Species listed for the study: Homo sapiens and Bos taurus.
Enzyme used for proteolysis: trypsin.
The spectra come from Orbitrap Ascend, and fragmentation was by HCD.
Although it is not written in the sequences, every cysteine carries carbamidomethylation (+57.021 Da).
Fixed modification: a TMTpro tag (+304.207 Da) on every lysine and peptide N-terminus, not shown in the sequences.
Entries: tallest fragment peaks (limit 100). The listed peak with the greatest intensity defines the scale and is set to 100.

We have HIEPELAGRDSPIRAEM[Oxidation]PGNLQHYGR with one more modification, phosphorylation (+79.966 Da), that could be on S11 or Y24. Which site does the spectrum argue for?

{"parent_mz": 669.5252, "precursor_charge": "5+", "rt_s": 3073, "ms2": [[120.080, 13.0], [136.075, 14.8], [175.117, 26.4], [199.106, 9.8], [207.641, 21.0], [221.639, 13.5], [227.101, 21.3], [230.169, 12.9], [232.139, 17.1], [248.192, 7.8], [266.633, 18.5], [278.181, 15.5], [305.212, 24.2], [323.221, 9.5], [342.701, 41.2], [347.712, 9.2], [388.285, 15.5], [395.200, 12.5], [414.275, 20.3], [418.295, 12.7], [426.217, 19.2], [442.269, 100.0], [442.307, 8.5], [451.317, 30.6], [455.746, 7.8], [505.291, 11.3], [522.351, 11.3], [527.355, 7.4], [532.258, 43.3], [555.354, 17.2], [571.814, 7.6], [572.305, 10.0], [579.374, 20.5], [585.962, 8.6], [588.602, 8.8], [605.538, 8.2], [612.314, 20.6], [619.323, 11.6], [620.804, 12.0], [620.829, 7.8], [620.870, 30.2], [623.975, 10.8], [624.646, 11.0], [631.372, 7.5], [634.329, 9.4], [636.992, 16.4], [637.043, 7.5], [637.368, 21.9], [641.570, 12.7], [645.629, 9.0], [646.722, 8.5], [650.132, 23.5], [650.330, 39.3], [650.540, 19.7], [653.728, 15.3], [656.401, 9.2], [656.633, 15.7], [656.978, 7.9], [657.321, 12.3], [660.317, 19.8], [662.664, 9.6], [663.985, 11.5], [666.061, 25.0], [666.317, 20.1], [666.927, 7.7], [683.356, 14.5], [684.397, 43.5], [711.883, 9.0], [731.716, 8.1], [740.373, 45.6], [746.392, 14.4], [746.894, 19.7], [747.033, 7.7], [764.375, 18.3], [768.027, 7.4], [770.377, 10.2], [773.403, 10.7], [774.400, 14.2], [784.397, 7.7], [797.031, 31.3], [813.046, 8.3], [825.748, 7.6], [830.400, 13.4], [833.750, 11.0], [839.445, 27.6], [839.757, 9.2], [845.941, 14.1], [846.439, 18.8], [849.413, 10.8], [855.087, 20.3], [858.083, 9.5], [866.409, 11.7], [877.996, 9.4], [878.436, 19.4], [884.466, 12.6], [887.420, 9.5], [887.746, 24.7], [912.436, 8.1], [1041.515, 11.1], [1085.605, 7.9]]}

Placement on S11 fits y4(2+) at 266.633, y4 at 532.258 and y5 at 660.317; placement on Y24 does not. The modification lies on S11, hence HIEPELAGRDS[Phospho]PIRAEM[Oxidation]PGNLQHYGR.

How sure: almost certain
Peak identities:
136.075	Imm-Y
175.117	y1
221.639	b1(2+)
232.139	y2
266.633	y4(2+)
278.181	b2(2+)
305.212	tag ion
342.701	b3(2+)
395.200	y3
414.275	a1
442.269	b1
455.746	b5(2+)
527.355	a2
532.258	y4
555.354	b2
656.401	a3
660.317	y5
684.397	b3
711.883	b10(2+)
746.392	b11-H3PO4(2+)
746.894	b11-H3PO4(2+) M+1
773.403	y6
887.420	y23(3+)
887.746	y23(3+) M+1
912.436	y16-H3PO4(2+)
1041.515	y9